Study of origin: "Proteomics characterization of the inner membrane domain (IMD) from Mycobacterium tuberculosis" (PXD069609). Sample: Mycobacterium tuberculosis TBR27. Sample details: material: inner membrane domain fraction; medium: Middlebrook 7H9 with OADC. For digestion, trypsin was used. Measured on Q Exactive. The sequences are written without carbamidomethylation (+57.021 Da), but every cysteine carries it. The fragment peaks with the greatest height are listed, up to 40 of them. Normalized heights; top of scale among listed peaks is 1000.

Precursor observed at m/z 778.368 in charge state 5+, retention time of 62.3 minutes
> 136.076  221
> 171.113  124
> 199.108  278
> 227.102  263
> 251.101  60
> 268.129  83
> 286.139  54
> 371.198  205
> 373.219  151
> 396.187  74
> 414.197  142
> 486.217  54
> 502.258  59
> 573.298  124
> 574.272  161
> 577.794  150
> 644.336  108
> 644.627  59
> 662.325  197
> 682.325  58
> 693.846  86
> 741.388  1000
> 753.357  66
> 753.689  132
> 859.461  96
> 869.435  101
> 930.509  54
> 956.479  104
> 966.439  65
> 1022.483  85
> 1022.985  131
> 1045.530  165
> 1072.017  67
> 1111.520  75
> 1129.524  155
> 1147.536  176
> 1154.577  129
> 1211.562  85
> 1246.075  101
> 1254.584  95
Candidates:
- KFRDDPSSVDPSWHEFLVDYSPEPTSQPAAEPTR (very likely)
PTMs: none
Intensity explained: 83%
Bonds covered: 13 of 33
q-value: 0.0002
Protein's organism: Mycobacterium tuberculosis
Identified fragments: immonium Y (136.08), PT-CO internal (171.11), PT internal (199.11), PE internal (227.10), YS internal (251.10), PTS-H2O internal (268.13), PTS internal (286.14), y(7)²⁺ (371.20), y(3) (373.22), PTSQ internal (414.20), PSSVD internal (486.22), y(4) (502.26), y(5) (573.30), b(10)²⁺ (574.27), y(11)²⁺ (577.79), y(6) (644.34), b(5) (662.33), y(13)-NH3²⁺ (682.33), y(7) (741.39), b(19)³⁺ (753.36), b(19)³⁺ iso1 (753.69), y(9) (956.48), b(17)²⁺ (1022.48), b(17)²⁺ iso1 (1022.99), b(18)²⁺ (1072.02), b(19)²⁺ (1129.52), b(10) (1147.54), y(11) (1154.58), b(21)²⁺ (1254.58)